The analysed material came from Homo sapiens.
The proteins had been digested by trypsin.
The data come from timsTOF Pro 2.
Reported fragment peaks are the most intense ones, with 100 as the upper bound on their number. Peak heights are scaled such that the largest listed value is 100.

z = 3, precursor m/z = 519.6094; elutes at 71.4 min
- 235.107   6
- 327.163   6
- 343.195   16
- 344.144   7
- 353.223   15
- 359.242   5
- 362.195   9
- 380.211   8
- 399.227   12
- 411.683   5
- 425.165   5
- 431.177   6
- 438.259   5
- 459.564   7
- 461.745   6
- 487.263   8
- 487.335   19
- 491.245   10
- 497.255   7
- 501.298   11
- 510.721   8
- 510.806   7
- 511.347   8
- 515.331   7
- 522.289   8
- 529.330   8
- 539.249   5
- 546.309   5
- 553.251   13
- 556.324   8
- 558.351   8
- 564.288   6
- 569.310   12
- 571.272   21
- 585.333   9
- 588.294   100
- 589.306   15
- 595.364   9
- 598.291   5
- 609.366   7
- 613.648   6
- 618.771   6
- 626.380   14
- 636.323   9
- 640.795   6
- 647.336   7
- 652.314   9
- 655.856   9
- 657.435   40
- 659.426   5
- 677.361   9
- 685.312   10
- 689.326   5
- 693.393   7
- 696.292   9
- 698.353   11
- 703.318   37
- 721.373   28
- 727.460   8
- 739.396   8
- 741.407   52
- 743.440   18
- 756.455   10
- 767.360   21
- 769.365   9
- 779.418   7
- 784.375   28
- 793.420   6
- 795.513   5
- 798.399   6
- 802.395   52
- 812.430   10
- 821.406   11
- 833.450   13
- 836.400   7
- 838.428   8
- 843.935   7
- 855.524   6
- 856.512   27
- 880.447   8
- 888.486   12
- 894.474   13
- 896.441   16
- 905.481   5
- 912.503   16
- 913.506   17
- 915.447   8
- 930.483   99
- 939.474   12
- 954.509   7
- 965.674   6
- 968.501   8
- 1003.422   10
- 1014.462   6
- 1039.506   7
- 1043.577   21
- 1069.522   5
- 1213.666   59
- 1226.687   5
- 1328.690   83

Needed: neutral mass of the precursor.
1555.806 Da, found by subtracting 1.00728 from the m/z and multiplying the difference by 3.

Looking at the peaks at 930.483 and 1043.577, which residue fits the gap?
The residue matching the gap of 113.094 is leucine or isoleucine (L/I), residue mass 113.084.

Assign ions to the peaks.
588.294 = y5; 930.483 = y8; 1328.690 = y12; 1213.666 = y11; 802.395 = y7; 703.318 = y6; 784.375 = y7-H2O; 1043.577 = y9; 571.272 = y5-NH3; 343.195 = internal-KVD; 589.306 = b11-H2O++; 685.312 = y6-H2O; 491.245 = y4; 362.195 = y3; 655.856 = y12-H2O++; 522.289 = y9++; 344.144 = b3

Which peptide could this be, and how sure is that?
DLDGLIKVDPETNK 0.99